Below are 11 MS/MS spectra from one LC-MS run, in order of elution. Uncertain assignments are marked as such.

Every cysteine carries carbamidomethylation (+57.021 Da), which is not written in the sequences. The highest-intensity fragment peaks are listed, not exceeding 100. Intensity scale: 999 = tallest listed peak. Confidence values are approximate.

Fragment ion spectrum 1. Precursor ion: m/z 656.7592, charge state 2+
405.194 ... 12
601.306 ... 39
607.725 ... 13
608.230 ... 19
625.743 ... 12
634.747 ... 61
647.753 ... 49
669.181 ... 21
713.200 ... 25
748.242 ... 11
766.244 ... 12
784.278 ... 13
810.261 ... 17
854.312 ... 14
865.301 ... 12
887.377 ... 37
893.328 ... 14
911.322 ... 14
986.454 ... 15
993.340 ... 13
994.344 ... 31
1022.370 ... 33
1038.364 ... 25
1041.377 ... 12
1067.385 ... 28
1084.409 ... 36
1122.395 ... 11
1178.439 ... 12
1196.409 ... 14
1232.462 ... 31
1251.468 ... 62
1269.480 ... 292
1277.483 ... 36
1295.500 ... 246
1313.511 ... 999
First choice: VEETAEPVEEK and an iron(III) ion in place of three protons (+52.911 Da), position not fixed by the fragments (40%)
Peak identities: {"405.194": "y3", "854.312": "y7", "1084.409": "y9", "766.244": "y6-NH3", "1067.385": "y9-NH3", "1196.409": "y10-NH3", "647.753": "p-H2O^2+"}

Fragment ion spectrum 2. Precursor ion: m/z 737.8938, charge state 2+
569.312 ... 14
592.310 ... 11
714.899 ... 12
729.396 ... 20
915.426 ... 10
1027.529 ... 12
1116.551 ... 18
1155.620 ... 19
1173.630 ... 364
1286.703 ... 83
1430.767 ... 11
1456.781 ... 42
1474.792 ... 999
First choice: STLPTTEKEEVLK (85%)
Formula: C64H111N15O24
Error: -13.3 ppm
Peak identities: {"1173.630": "y10", "1286.703": "y11", "1116.551": "b10", "1155.620": "y10-H2O", "729.396": "p-NH3^2+", "1474.792": "p"}

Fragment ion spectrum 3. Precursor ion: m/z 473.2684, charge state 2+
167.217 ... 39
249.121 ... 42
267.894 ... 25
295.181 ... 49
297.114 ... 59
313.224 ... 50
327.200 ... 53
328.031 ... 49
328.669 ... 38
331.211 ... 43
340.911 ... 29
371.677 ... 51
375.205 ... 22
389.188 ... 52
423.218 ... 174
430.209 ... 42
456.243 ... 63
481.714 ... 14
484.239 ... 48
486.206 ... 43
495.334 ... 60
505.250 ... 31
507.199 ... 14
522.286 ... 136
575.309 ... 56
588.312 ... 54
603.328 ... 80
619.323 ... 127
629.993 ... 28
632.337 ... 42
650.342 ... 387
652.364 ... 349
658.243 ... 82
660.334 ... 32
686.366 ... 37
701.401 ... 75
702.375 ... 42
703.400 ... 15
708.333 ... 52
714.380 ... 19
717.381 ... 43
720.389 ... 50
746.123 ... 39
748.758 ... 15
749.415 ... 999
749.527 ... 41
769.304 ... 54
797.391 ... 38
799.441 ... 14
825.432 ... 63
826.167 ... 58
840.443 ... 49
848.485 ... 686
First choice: PVVQVEFK (99%)
Formula: C45H72N10O12
Error: -11.5 ppm
Peak identities: {"423.218": "y3", "522.286": "y4", "650.342": "y5", "749.415": "y6", "375.205": "y6^2+", "848.485": "y7", "652.364": "b6", "799.441": "b7", "632.337": "y5-H2O", "327.200": "internal VVQ", "456.243": "internal VQVE"}

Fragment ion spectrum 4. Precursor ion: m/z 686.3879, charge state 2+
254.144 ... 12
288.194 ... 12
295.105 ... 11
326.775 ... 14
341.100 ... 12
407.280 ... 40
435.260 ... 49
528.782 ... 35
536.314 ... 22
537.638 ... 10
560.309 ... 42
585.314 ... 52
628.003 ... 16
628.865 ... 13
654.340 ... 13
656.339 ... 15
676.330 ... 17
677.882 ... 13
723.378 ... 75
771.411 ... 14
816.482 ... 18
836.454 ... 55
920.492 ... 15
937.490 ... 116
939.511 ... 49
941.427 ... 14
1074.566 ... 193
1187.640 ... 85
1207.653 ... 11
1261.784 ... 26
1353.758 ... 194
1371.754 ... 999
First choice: ALLHTLYGQSLR (90%)
Formula: C62H102N18O17
Error: -4.2 ppm
Peak identities: {"560.309": "y5", "723.378": "y6", "836.454": "y7", "1074.566": "y9", "1187.640": "y10", "536.314": "b5", "528.782": "y9-H2O^2+", "585.314": "y10-H2O^2+", "1371.754": "p"}

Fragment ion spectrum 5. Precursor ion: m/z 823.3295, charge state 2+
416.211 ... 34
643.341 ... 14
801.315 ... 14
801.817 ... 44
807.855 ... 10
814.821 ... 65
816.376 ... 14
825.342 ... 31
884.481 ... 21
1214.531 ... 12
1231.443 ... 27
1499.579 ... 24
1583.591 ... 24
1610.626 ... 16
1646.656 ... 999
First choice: TESDAFGEIQVPGDK, carrying an iron(III) ion in place of three protons (+52.911 Da) at an undetermined site (40%)
Peak identities: {"416.211": "y4", "643.341": "y6", "1499.579": "b14", "814.821": "p-NH3^2+"}

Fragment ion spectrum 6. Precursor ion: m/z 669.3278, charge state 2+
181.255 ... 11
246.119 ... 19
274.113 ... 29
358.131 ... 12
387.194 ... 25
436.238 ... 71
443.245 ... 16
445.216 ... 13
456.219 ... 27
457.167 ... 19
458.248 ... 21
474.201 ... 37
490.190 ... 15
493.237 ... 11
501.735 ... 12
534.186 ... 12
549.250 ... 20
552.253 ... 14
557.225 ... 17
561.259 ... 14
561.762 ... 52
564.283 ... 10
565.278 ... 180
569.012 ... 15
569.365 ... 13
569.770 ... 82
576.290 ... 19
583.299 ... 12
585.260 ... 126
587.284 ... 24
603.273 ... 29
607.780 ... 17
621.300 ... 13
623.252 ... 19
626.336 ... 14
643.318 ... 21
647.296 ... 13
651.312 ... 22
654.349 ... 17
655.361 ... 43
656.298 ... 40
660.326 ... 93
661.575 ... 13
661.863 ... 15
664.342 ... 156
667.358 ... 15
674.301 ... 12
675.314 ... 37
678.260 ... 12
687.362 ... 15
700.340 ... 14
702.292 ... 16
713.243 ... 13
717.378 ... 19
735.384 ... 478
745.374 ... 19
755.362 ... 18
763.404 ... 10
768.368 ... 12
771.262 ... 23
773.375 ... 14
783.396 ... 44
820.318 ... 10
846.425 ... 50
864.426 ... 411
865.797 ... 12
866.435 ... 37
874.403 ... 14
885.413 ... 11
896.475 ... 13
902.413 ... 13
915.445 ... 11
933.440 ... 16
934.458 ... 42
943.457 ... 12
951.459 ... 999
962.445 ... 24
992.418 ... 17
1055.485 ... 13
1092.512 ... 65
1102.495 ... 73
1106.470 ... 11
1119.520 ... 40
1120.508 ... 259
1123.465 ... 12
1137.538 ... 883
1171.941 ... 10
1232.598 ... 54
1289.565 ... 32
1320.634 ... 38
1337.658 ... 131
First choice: SLWSEAVESTTK (99%)
Formula: C58H92N14O22
Error: -7.5 ppm
Peak identities: {"436.238": "y4", "565.278": "y5", "664.342": "y6", "735.384": "y7", "864.426": "y8", "951.459": "y9", "1137.538": "y10", "387.194": "b3", "603.273": "b5", "674.301": "b6", "773.375": "b7", "902.413": "b8", "717.378": "y7-H2O", "846.425": "y8-H2O", "933.440": "y9-H2O", "1119.520": "y10-H2O", "1120.508": "y10-NH3", "1232.598": "y11-H2O", "456.219": "b4-H2O", "585.260": "b5-H2O", "656.298": "b6-H2O", "755.362": "b7-H2O", "660.326": "p-H2O^2+"}

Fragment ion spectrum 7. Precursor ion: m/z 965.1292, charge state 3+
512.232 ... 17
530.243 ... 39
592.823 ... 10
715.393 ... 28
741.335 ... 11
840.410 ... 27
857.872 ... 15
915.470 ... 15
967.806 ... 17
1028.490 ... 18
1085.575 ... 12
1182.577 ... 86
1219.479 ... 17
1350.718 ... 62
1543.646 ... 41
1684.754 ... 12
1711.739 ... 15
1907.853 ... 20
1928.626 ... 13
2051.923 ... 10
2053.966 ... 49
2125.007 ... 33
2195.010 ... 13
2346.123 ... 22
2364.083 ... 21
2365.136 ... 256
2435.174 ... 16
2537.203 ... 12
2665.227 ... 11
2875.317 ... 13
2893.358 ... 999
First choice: VEETAPAAAPVEPVEPAPVAAEPATEAVK, carrying an iron(III) ion in place of three protons (+52.911 Da) at an undetermined site (40%)
Peak identities: {"715.393": "y7", "915.470": "y9", "1085.575": "y11", "1350.718": "y14", "2053.966": "y20", "2125.007": "y21", "2364.083": "y24", "1182.577": "y24^2+", "2435.174": "y25", "2665.227": "y27", "530.243": "b5", "840.410": "b9", "1543.646": "b15", "1711.739": "b17", "1907.853": "b19", "2346.123": "y24-H2O", "512.232": "b5-H2O", "2893.358": "p"}

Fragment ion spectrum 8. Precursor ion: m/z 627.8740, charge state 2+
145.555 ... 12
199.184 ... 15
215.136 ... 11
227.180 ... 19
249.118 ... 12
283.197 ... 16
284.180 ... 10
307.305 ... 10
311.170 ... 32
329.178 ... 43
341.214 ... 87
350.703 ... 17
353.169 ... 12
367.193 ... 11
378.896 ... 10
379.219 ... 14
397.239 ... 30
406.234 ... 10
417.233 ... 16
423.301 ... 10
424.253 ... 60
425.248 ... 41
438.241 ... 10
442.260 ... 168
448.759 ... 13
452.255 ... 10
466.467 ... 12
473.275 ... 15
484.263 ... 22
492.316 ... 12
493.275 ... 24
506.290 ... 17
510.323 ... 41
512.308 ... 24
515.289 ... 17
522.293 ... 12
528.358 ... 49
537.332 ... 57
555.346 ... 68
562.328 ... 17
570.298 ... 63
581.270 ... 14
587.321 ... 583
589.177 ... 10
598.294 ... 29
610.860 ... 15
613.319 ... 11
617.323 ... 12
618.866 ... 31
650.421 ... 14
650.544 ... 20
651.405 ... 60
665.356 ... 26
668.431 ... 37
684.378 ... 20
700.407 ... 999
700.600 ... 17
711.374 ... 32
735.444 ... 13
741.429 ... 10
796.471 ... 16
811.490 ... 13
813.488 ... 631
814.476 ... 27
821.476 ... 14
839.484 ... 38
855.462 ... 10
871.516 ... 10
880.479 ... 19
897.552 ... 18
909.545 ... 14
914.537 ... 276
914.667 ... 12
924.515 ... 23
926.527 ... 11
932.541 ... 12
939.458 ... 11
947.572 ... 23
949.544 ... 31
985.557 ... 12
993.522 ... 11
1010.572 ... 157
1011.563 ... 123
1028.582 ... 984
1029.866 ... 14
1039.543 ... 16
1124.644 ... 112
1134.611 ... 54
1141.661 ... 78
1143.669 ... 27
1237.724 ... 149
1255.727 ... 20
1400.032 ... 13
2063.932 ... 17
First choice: ILNTLINGLQR (99%)
Formula: C55H99N17O16
Error: -9.7 ppm
Peak identities: {"473.275": "y4", "587.321": "y5", "700.407": "y6", "350.703": "y6^2+", "813.488": "y7", "914.537": "y8", "1028.582": "y9", "1141.661": "y10", "341.214": "b3", "442.260": "b4", "555.346": "b5", "668.431": "b6", "839.484": "b8", "570.298": "y5-NH3", "796.471": "y7-NH3", "448.759": "y8-H2O^2+", "1010.572": "y9-H2O", "1011.563": "y9-NH3", "506.290": "y9-NH3^2+", "1124.644": "y10-NH3", "562.328": "y10-H2O^2+", "424.253": "b4-H2O", "537.332": "b5-H2O", "650.421": "b6-H2O", "651.405": "b6-NH3", "821.476": "b8-H2O", "199.184": "a2", "618.866": "p-H2O^2+", "215.136": "internal TL", "311.170": "internal LNT-H2O", "329.178": "internal LNT"}

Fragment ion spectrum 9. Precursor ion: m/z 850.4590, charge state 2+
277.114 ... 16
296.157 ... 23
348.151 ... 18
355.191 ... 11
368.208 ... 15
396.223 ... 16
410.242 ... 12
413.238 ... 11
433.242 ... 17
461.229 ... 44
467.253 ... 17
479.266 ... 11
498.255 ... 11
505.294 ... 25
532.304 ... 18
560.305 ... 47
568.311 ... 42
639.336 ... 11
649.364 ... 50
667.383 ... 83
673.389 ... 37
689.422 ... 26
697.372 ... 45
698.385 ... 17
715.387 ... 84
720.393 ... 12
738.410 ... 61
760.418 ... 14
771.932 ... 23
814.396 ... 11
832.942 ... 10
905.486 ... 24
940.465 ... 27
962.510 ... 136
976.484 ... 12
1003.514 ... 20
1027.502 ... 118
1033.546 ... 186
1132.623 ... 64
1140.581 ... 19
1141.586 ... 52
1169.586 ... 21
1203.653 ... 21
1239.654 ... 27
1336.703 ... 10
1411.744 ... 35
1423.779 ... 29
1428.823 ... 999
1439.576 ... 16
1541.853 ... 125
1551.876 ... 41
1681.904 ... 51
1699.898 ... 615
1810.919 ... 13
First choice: ASLPQAVAGESALSSALK (90%)
Formula: C73H126N20O26
Error: -6.9 ppm
Peak identities: {"505.294": "y5", "689.422": "y7", "905.486": "y9", "962.510": "y10", "1033.546": "y11", "1132.623": "y12", "1203.653": "y13", "1541.853": "y16", "568.311": "b6", "667.383": "b7", "738.410": "b8", "1411.744": "y15-NH3", "479.266": "b5-H2O", "649.364": "b7-H2O", "720.393": "b8-H2O", "396.223": "internal PQAV"}

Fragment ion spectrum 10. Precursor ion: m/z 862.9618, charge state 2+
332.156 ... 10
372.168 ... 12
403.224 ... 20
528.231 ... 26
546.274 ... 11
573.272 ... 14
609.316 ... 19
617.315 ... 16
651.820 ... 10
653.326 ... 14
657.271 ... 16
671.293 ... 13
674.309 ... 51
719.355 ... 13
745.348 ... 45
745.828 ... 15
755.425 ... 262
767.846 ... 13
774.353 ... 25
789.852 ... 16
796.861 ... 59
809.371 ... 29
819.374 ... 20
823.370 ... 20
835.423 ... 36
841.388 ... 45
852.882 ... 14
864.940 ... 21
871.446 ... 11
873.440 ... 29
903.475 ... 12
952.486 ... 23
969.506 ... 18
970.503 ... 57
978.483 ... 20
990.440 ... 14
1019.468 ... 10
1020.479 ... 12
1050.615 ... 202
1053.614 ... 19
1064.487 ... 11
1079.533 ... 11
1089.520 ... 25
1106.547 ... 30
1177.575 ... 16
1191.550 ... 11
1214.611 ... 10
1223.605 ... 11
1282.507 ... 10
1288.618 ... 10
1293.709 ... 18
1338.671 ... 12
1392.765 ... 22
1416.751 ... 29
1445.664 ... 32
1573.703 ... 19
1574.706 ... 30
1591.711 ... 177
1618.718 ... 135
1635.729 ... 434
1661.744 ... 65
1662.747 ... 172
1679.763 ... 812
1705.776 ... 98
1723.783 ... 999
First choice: SMIVNEPVVPPDSVIK selected as M+1 (45%)
Peak identities: {"755.425": "y7", "1050.615": "y10", "1293.709": "y12", "1392.765": "y13", "332.156": "b3", "674.309": "b6", "969.506": "b9", "952.486": "b9-NH3", "970.503": "b9 isotope"}

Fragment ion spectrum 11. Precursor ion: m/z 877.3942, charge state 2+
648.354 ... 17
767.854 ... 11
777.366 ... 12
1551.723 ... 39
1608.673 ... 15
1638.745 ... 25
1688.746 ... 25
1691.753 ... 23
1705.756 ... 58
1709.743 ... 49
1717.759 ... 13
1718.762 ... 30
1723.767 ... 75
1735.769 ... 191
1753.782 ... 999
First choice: DSPAGVLNLADATELSK and an iron(III) ion in place of three protons (+52.911 Da), position not fixed by the fragments (40%)
Peak identities: {"648.354": "y6", "1551.723": "y15", "1638.745": "y16", "767.854": "y15-NH3^2+", "1753.782": "p"}

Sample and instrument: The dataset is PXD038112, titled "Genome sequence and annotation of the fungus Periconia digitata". The sample material stems from Periconia digitata. Sample details: strain: Y3 (CNCM I-4278); material: mycelium. The digest was prepared with trypsin. Note that the instrument was timsTOF Pro.